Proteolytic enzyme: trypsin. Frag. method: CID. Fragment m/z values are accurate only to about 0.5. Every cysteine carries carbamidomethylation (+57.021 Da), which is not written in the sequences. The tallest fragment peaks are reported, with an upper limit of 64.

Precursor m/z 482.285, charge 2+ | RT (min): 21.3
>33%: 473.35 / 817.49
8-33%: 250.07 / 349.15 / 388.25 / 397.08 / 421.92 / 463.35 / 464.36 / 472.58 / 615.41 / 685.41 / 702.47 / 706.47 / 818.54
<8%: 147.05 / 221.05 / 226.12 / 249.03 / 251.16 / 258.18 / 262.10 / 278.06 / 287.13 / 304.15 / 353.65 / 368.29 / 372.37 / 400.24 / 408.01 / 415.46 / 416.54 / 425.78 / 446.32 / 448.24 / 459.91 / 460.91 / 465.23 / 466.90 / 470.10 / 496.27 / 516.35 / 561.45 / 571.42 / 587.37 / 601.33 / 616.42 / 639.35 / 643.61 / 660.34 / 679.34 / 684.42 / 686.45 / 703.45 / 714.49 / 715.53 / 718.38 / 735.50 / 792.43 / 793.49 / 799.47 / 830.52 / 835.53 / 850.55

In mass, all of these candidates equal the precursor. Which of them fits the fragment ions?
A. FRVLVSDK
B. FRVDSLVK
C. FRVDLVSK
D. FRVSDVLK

The answer is A, FRVLVSDK. Totals of matched b and y ions: 12 for A, 7 for B, 6 for C and 5 for D.

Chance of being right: 99%
Ion assignments: {"147.05": "y1+", "262.10": "y2+", "349.15": "y3+", "448.24": "y4+", "660.34": "y6+", "304.15": "b2+", "516.35": "b4+", "615.41": "b5+", "702.47": "b6+", "817.49": "b7+", "287.13": "b2-NH3+", "684.42": "b6-H2O+", "685.41": "b6-NH3+", "587.37": "a5+", "473.35": "parent-H2O++", "616.42": "b5+ iso1", "686.45": "b6-NH3+ iso1", "703.45": "b6+ iso1", "818.54": "b7+ iso1"}